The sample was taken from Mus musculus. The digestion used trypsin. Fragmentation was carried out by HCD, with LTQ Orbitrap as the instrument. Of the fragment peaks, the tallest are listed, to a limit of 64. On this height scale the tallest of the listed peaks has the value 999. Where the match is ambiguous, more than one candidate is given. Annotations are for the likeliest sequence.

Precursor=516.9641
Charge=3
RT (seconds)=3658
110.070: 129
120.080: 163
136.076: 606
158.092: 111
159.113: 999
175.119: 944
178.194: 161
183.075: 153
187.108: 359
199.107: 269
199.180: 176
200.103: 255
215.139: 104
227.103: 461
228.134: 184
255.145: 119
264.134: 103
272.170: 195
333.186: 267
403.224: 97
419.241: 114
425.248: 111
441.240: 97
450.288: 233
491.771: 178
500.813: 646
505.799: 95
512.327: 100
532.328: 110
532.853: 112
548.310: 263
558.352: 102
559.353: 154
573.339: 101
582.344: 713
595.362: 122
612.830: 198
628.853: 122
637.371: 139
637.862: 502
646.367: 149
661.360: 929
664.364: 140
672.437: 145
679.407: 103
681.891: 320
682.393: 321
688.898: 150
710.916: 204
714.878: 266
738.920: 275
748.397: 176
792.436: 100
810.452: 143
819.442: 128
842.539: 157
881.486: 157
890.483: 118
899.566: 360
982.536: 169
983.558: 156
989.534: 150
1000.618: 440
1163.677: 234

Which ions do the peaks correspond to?
175.119 -> y(1)+; 403.224 -> y(3)+; 559.353 -> y(4)+; 672.437 -> y(5)+; 842.539 -> y(7)+; 899.566 -> y(8)+; 450.288 -> y(8)++; 1000.618 -> y(9)+; 500.813 -> y(9)++; 1163.677 -> y(10)+; 582.344 -> y(10)++; 646.367 -> y(11)++; 681.891 -> y(12)++; 187.108 -> b(2)+; 158.092 -> y(1)-NH3+; 573.339 -> y(10)-H2O++; 637.371 -> y(11)-H2O++; 637.862 -> y(11)-NH3++; 159.113 -> a(2)+; 200.103 -> internal-AQ; 228.134 -> internal-GGI; 136.076 -> imm(Y); 682.393 -> y(12)++ M+1

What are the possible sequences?
SVAQYTGGIIK[+28.0313]VER - 90%

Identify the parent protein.
Mitochondrial-processing peptidase subunit alpha (Pmpca, Q9DC61), residues 288 to 301.